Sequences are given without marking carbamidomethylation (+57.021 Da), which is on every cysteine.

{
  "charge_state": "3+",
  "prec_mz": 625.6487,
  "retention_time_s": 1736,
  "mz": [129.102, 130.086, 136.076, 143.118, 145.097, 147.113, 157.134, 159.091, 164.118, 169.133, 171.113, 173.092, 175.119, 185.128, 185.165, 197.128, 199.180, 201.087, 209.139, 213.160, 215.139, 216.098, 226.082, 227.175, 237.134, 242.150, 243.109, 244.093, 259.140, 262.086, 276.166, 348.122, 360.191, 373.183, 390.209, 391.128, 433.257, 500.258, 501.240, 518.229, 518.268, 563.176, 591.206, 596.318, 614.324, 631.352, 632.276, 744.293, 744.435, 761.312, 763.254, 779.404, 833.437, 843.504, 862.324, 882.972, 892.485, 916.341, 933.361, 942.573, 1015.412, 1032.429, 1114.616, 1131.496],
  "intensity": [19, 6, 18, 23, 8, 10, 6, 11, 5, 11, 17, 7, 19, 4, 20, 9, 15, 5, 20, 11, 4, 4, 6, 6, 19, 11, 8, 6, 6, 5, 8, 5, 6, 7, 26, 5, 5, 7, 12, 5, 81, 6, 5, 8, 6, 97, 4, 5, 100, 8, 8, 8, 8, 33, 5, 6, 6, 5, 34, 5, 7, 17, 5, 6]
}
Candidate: AVAEM(ox)NEGDVVLLQNTR
Chance of being right: 99%
Other contenders: nothing close
PTMs: oxidation on M5
Molecular formula: C77H131N23O29S
Mass error: +2.1 ppm
Protein match: Phosphoglycerate kinase (pgk, C7GDN2)
Residues: 106-122
Residues the ladder does not order: A1-V2, E4-M5, G8-D9
Fragment assignments: 143.118 (a(2)); 171.113 (b(2)); 173.092 (internal AE-CO); 175.119 (y(1)); 185.165 (internal VL-CO); 199.180 (internal LL-CO); 201.087 (internal AE); 213.160 (internal VL); 216.098 (internal NT); 226.082 (internal NE-H2O); 227.175 (internal LL); 242.150 (b(3)); 243.109 (internal QN); 244.093 (internal NE); 259.140 (y(2)-NH3); 262.086 (internal M(ox)N); 276.166 (y(2)); 348.122 (internal AEM(ox)); 373.183 (y(3)-NH3); 390.209 (y(3)); 391.128 (internal EM(ox)N); 500.258 (y(4)-H2O); 501.240 (y(4)-NH3); 518.229 (b(5)); 518.268 (y(4)); 614.324 (y(5)-NH3); 631.352 (y(5)); 632.276 (b(6)); 744.293 (b(7)-NH3); 744.435 (y(6)); 761.312 (b(7)); 843.504 (y(7)); 916.341 (b(9)-NH3); 933.361 (b(9)); 942.573 (y(8)); 1032.429 (b(10)); 1114.616 (y(10)); 1131.496 (b(11))

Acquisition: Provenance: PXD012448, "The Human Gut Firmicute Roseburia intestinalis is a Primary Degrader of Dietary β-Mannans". Species sampled: Roseburia intestinalis L1-82. Experimental condition: strain: L1-82; genome: PRJNA30005; medium: YCFA with 0.5% glucose; time: mid-exponential phase. The peptides come from proteins digested with trypsin. Which instrument and fragmentation? Q Exactive and HCD.